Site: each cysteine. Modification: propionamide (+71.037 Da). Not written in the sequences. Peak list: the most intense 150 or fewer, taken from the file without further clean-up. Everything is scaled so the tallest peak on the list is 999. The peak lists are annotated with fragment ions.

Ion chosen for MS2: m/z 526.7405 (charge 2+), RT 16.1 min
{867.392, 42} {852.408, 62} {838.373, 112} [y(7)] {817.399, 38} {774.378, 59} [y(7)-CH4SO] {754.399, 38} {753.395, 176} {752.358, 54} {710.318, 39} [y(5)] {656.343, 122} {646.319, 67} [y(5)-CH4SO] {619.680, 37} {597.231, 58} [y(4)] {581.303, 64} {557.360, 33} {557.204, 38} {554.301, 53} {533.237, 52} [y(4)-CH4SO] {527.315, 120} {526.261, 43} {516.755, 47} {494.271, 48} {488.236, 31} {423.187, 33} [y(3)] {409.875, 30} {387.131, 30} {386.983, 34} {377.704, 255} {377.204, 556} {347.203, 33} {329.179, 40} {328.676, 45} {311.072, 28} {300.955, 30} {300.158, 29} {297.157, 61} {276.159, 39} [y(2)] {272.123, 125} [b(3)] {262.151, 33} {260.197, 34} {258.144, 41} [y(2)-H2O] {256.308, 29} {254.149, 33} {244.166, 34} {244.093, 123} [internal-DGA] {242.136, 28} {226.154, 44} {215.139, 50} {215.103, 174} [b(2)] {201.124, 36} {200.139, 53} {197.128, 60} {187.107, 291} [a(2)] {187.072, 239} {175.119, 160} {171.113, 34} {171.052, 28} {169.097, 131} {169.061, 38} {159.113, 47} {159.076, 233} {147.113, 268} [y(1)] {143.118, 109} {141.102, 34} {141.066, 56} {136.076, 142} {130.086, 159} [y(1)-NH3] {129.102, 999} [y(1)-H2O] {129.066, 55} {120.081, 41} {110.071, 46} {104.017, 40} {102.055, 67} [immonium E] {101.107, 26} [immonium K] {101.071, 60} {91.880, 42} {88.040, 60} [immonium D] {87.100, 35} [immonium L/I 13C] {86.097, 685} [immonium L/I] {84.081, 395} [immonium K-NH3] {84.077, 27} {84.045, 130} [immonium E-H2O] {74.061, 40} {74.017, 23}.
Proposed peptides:
1) VDGALCM[Oxidation]EK (near certain)
Chemical formula: C42H73N11O16S2
Mass error: -1.3 ppm
Bonds covered: 7 of 8
Source protein: Hemopexin (HPX, P02790)
Order taken from the database: V1-D2

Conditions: The analysed material came from Homo sapiens. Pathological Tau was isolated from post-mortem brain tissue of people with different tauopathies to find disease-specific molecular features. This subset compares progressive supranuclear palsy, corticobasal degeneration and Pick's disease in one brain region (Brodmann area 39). Conditions of this sample: material: brain tissue, Brodmann area 39; extract: sarkosyl-insoluble fraction; clinical group: corticobasal degeneration. Proteolysis: trypsin. Instrument = Q Exactive HF; fragmentation = HCD.